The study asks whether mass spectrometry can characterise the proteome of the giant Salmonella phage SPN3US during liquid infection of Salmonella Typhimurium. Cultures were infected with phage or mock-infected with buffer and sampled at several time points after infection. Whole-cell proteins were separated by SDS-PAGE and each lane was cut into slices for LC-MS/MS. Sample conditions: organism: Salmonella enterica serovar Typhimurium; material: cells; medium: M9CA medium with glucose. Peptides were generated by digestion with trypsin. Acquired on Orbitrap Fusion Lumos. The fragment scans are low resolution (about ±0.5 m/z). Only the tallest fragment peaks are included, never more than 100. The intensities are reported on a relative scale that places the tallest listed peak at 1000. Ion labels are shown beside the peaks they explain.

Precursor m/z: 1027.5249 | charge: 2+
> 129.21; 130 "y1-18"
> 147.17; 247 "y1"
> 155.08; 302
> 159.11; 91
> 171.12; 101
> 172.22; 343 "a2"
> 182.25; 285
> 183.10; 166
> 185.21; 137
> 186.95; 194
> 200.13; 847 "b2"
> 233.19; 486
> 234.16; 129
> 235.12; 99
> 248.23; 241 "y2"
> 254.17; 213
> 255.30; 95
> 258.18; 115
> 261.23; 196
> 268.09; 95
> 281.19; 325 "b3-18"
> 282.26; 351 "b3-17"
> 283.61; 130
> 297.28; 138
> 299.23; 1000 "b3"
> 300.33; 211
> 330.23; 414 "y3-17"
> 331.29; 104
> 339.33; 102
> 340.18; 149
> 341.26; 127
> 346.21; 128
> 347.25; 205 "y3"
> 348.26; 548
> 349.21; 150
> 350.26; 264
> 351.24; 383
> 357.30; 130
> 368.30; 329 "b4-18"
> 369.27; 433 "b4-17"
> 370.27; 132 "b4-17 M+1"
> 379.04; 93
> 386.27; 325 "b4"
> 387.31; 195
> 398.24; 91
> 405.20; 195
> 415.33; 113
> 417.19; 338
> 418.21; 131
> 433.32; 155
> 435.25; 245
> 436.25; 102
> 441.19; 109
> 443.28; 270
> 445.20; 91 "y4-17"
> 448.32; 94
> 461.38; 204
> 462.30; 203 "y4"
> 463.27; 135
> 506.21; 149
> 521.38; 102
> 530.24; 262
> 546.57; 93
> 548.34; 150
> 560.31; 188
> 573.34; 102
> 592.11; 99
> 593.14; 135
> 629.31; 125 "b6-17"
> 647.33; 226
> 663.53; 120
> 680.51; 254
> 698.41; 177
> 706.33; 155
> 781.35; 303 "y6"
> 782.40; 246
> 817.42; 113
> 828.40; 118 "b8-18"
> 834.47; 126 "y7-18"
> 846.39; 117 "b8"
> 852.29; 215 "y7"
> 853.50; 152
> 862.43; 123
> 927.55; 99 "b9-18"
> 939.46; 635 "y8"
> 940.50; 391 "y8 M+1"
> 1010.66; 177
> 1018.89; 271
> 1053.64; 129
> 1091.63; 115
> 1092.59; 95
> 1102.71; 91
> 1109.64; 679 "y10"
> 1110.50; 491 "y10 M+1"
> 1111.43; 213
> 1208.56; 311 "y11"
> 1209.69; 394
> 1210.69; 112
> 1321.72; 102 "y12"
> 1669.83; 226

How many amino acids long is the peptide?
It has 19 residues.

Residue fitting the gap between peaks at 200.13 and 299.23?
Observed 99.10, residue mass 99.07, matched to valine (V).

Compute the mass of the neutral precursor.
(m/z − 1.00728) × 2 = 2053.035 Da.

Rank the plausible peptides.
QAVSPYSIVGLSATW(+31.99)DVTK
Reliability: very likely, 90%

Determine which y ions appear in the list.
y1, y2, y3, y4, y6, y7, y8, y10, y11 and y12.

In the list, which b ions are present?
b2, b3, b4 and b8.

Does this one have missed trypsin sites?
None.

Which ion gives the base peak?
m/z 299.23 is labelled b3, which refers to the first 3 residues (QAV), charge 1+.